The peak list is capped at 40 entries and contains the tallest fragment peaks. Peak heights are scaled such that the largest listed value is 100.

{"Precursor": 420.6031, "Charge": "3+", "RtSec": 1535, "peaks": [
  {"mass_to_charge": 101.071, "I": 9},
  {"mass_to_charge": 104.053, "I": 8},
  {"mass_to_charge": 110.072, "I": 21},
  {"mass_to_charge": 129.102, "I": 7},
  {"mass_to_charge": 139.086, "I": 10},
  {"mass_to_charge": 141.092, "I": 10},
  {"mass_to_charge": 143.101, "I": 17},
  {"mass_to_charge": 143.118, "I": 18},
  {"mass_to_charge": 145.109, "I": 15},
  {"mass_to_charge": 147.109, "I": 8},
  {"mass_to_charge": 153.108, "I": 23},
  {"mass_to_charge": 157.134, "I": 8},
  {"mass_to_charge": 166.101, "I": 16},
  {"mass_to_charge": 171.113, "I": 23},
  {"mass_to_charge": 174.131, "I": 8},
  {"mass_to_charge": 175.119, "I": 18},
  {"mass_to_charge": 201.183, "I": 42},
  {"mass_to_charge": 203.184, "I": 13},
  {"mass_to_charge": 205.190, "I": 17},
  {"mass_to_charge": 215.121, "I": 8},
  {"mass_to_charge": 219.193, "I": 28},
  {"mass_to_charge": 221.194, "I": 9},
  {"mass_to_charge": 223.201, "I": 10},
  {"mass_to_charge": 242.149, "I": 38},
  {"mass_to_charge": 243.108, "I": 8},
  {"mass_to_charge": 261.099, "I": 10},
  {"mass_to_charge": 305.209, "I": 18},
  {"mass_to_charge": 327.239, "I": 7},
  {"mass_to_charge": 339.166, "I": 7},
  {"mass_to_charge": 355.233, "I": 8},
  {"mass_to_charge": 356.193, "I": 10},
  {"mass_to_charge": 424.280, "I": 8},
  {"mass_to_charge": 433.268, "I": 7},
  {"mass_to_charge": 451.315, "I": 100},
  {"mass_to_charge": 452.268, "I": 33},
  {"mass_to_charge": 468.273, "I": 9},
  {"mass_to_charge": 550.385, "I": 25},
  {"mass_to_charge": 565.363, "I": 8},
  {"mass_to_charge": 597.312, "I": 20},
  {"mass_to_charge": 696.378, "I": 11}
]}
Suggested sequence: VAALQNLVK[+304.2054]
Confidence in the match: 99%
Lower-ranked matches: none
Formula: C50[13C]7H102N15[15N]O15
Calculated mass: 1258.7916 Da
Precursor mass error: -3.3 ppm
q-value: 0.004
Neutral mass: 1258.787 Da
Stretches of unproven order: V1-A2, Q5-L7
Fragment annotation:
mz,ion
101.07,Imm-Q
143.12,a2
171.11,b2
242.15,b3
305.21,tag ion
327.24,a4
355.23,b4
356.19,internal LQN
451.32,y1
550.39,y2

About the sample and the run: Proteins were digested with trypsin. Instrument | Q Exactive.